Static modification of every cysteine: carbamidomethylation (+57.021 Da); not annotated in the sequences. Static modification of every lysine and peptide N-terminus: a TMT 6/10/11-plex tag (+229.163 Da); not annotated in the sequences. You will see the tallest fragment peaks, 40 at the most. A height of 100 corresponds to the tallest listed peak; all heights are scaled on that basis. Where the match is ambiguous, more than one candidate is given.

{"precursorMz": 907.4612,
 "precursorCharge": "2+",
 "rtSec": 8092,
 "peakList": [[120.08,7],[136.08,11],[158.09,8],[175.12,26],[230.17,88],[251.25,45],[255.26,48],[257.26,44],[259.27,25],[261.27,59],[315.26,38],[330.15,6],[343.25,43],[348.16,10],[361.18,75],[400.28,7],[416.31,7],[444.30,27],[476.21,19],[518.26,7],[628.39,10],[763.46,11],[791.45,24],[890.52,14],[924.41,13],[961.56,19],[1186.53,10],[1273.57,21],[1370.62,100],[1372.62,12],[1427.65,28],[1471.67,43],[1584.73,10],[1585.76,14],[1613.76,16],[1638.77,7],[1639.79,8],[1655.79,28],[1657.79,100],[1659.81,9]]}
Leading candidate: ITPSYVAFTEDGER
Chance of being right: 95%
Other possibilities: none close
Mods: only the fixed ones
Formula: C78[13C]4H125N18[15N]O27
Matched intensity: 59%
Cleavages seen: 10 of 13
Neutral mass: 1812.908 Da
Order taken from the database: F8-E10, G12-E13
Marked peaks: {"120.08": "Imm-F", "136.08": "Imm-Y", "158.09": "y1-NH3", "175.12": "y1", "230.17": "whole tag", "315.26": "a1", "330.15": "internal PSY-H2O", "343.25": "b1", "348.16": "internal PSY", "361.18": "y3", "416.31": "a2", "444.30": "b2", "476.21": "y4", "518.26": "internal PSYVA", "628.39": "b4", "763.46": "a5", "791.45": "b5", "890.52": "b6", "924.41": "y8", "961.56": "b7", "1186.53": "y10", "1273.57": "y11", "1370.62": "y12", "1471.67": "y13", "1639.79": "b13"}

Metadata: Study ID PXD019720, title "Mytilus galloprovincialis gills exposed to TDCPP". The sample originates from Mytilus galloprovincialis. Conditions of this sample: run type: fraction series; material: gills; mixed conditions: control, solvent control (acetone) and TDCPP 10 µg/L at 7 and 28 days; extract: high pH reversed-phase peptide fraction; fraction: fraction 6. Protein cleavage by trypsin. Acquisition was done on LTQ Orbitrap Elite.